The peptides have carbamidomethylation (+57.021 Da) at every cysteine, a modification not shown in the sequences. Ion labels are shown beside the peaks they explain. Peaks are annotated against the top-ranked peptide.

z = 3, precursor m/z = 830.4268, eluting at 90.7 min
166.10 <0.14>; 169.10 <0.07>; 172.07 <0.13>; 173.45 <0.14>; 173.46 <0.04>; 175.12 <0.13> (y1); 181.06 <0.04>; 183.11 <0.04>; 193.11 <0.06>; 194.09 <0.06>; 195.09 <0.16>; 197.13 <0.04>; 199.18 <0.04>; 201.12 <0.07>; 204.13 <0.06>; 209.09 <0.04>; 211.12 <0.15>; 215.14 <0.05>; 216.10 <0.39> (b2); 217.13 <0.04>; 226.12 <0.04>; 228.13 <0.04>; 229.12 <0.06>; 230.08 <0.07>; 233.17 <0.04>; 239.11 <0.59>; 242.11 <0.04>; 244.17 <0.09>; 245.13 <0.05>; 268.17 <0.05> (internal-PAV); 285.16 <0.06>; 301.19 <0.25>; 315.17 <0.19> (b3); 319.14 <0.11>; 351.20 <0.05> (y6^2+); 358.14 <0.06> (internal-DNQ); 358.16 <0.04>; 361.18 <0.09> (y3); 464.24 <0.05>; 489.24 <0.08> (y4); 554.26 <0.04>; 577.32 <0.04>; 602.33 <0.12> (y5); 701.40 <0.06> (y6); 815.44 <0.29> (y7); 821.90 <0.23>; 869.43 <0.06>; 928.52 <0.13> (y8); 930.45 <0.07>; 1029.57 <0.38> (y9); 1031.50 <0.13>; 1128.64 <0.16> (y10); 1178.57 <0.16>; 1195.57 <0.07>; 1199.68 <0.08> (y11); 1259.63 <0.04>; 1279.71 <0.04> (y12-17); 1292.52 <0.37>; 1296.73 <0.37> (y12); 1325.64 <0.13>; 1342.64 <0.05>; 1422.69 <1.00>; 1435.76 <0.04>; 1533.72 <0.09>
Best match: SQVYSTAVDNQPAVTINVLQGER (99%)
Modifications: none
Calculated mass: 2488.2558 Da
Explained intensity: 33%
Bond coverage: 13 of 22
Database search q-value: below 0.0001
Measured neutral mass: 2488.259 Da

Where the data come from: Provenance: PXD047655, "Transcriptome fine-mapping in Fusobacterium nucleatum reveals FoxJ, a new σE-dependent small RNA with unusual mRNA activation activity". Sample organism: Fusobacterium nucleatum subsp. nucleatum ATCC 23726. Sample details: strain: ATCC 23726; material: cells; genome: NZ_CP028109.1. Proteins were digested with trypsin. Spectra were recorded on Orbitrap Fusion using HCD fragmentation.